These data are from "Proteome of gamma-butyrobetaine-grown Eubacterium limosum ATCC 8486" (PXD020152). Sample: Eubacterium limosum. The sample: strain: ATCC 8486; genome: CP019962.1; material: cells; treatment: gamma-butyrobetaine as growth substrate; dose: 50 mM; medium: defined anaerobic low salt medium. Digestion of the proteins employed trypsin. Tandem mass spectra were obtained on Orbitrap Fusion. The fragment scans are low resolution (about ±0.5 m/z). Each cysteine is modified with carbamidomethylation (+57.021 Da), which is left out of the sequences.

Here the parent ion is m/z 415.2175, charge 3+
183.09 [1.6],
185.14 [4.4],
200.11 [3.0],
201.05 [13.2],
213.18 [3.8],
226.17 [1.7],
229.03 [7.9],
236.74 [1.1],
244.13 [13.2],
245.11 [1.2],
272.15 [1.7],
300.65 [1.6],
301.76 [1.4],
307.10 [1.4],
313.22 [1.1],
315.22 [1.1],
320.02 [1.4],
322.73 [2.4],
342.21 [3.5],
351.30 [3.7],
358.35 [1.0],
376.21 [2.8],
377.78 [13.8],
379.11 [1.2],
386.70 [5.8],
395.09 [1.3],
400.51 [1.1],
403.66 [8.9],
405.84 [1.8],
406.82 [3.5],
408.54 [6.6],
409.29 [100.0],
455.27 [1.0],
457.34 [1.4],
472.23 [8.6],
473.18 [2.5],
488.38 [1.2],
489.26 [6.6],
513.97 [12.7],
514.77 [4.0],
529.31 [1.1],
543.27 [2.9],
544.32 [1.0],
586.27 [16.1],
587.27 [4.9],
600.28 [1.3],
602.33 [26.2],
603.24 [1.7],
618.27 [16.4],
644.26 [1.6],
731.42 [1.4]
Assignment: AQLSEATAPPMK
Reliability: very strong, 98%
Modified residues: none; Formula: C53H90N14O18S; Error: +2.3 ppm; Explained intensity: 48%
Annotated peaks:
409.29 → precursor-H2O+++
377.78 → b8-H2O++
513.97 → y10-H2O++
472.23 → y4
386.70 → b8++
351.30 → b7++
342.21 → b7-H2O++
200.11 → b2
543.27 → y5
473.18 → y4 isotope
322.73 → y6++
544.32 → y5 isotope